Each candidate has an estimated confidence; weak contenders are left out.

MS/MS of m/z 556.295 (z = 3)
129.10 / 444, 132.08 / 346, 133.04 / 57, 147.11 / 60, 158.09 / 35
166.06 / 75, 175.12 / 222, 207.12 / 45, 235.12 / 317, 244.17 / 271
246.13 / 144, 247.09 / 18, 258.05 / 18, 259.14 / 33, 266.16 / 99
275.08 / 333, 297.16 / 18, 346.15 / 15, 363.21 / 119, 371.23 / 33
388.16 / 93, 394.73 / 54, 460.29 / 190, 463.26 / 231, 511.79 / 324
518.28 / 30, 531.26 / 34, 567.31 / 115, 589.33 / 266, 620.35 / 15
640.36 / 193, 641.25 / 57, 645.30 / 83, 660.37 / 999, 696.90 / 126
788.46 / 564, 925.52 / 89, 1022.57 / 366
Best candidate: NC[+57.0215]LKEPHKAEALTR, firm, 99%
Theoretical neutral mass: 1665.8621 Da; Intensity explained: 77%; Backbone bonds with an ion: 10 of 13; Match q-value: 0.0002; Order not fixed by the main ion series: K4-E5, A11-T13
Assignments: 660.37 y6 | 788.46 y7 | 1022.57 y9 | 275.08 b2 | 511.79 y9 2+ | 235.12 PH internal | 589.33 y5 | 463.26 y8 2+ | 175.12 y1 | 640.36 y11 2+ | 460.29 y4 | 696.90 y12 2+ | 363.21 PHK internal | 567.31 y10-H2O 2+ | 266.16 HK internal | 388.16 b3 | 925.52 y8 | 645.30 b5 | 133.04 immonium C(cam) | 394.73 y7 2+ | 207.12 PH-CO internal | 158.09 y1-NH3 | 531.26 b9-NH3 2+ | 259.14 y2-NH3 | 518.28 y13 3+ | 247.09 a2 | 258.05 b2-NH3

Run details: The sample comes from Arabidopsis thaliana. Recorded for this sample: strain: Col-0; material: roots; treatment: naphthyl acetic acid; dose: 5 µM; time: 3 days after treatment (17 days growth); medium: 0.3x Murashige and Skoog, 1% sucrose, liquid; extract: anti-GFP co-immunoprecipitation of crosslinked microsomes. The proteins were cleaved with trypsin. The data come from Q Exactive.